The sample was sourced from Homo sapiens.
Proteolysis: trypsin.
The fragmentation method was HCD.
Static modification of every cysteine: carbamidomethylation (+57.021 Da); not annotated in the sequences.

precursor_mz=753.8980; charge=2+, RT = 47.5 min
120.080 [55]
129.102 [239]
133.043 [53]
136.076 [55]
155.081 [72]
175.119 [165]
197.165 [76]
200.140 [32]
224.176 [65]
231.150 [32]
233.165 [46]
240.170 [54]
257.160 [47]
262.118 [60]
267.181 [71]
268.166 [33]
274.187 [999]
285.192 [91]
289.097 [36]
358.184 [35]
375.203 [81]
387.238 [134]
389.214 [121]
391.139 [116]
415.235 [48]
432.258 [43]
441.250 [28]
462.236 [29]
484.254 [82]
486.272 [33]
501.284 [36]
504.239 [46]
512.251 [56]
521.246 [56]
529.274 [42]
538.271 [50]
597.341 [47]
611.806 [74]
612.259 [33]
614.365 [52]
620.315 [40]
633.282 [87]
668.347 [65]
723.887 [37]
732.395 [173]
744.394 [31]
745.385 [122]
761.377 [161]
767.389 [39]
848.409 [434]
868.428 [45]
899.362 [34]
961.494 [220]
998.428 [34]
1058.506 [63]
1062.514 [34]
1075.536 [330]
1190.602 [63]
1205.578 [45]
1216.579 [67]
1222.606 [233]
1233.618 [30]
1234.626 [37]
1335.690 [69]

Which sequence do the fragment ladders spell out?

Precursor m/z 753.8980 at 2+ works out to 1505.781 Da neutral mass.

y ions read from the C-terminal end; the starting point is water plus a proton (19.018):
y1 175.119: +156.101 = R
y2 274.187: +99.068 = V
y3 389.214: +115.027 = D
y4 504.239: +115.025 = D
y5 633.282: +129.043 = E
y6 761.377: +128.095 = K
y7 848.409: +87.032 = S
y8 961.494: +113.085 = L/I
y9 1075.536: +114.042 = N
y10 1222.606: +147.070 = F
y11 1335.690: +113.084 = L/I
Subtracting the last y ion from MH+: 171.10 = K with the terminal +43.01

b series, N-terminal end first, starting from the mass of a proton (1.007):
b2 285.192: +284.185 = a gap consistent with K + R
b3 432.258: +147.066 = F
b? 1233.618: +801.360 = an unassigned stretch
Last b ion to whole peptide (MH+, less water): 255.16 = a gap consistent with R + V

The matching peptide is (carb)-KLFNLSKEDDVR; 1505.784 Da is its calculated mass. These steps cannot tell L from I.

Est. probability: 99%
Ions assigned: 120.080 -> immonium F, 175.119 -> y_1, 257.160 -> y_2-NH3, 262.118 -> internal FN, 267.181 -> b_2-H2O, 268.166 -> b_2-NH3, 274.187 -> y_2, 285.192 -> b_2, 375.203 -> internal LFN, 389.214 -> y_3, 415.235 -> b_3-NH3, 432.258 -> b_3, 462.236 -> internal FNLS, 504.239 -> y_4, 529.274 -> b_4-NH3, 538.271 -> y_9 2+, 611.806 -> y_10 2+, 633.282 -> y_5, 668.347 -> y_11 2+, 745.385 -> precursor-NH3 2+, 761.377 -> y_6, 848.409 -> y_7, 961.494 -> y_8, 1058.506 -> y_9-NH3, 1075.536 -> y_9, 1205.578 -> y_10-NH3, 1216.579 -> b_10-NH3, 1222.606 -> y_10, 1233.618 -> b_10, 1234.626 -> b_10 13C, 1335.690 -> y_11